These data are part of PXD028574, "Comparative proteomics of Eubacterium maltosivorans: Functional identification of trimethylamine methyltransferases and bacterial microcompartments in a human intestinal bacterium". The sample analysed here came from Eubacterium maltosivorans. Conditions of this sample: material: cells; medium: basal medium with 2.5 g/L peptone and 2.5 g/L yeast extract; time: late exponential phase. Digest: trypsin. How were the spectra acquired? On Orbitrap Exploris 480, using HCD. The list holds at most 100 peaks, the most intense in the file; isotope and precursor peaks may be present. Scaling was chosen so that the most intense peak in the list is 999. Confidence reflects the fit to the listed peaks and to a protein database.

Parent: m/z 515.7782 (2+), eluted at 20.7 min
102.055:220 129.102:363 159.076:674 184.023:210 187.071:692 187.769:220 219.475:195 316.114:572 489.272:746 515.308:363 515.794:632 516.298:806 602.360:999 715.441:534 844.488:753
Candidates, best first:
- GEEILNLSR - high
Modified residues: none; Elemental formula: C43H75N13O16; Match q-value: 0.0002; Protein match: Phosphoribosylformylglycinamidine synthase (CPZ25_008265, A0A4P9C7C1); Protein's organism: Eubacterium maltosivorans; Neutral mass: 1029.542 Da
Matched peaks:
  602.360 y5
  844.488 y7
  489.272 y4
  187.071 b2
  159.076 a2
  316.114 b3
  715.441 y6
  102.055 immonium E